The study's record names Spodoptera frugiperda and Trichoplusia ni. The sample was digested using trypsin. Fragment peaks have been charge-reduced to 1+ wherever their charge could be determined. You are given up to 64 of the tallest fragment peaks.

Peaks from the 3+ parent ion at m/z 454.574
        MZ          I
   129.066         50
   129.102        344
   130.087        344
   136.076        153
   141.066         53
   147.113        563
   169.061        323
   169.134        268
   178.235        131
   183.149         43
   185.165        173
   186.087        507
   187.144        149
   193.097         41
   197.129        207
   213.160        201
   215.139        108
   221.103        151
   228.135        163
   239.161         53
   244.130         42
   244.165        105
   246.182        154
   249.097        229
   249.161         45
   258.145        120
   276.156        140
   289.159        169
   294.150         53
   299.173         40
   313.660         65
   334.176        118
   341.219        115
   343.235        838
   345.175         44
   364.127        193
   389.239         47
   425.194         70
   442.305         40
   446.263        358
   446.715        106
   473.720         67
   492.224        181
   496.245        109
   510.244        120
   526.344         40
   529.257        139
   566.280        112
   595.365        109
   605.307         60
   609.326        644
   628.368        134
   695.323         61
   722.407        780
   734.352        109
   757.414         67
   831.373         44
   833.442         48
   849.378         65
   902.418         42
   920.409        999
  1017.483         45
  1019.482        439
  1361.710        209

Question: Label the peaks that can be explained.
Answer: 147.11 is y1+ +K | 246.18 is y2+ +V | 343.24 is y3+ +P | 442.31 is y4+ +V | 628.37 is y6+ +DA | 757.41 is y7+ +E | 249.10 is b2+ +[Gln->pyro-Glu]-QH | 364.13 is b3+ +D | 492.22 is b4+ +K | 605.31 is b5+ +I | 734.35 is b6+ +E | 849.38 is b7+ +D | 425.19 is b7++ | 920.41 is b8+ +A | 1019.48 is b9+ +V | 510.24 is b9++ | 129.10 is y1-H2O+ | 130.09 is y1-NH3+ | 294.15 is b5-H2O++ | 831.37 is b7-H2O+ | 221.10 is a2+ | 1361.71 is precursor+ | 169.13 is int. VP-CO | 197.13 is int. VP | 244.13 is int. DK

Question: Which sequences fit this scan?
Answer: [Gln->pyro-Glu]-QHDKIEDAVPVK
Estimated confidence: 0.99

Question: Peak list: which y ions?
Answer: y1, y2, y3, y4, y6 and y7.

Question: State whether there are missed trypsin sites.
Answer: 1: after K4.

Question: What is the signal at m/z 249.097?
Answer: The peak at m/z 249.097 is b2+: the first 2 residues (QH), charge 1+.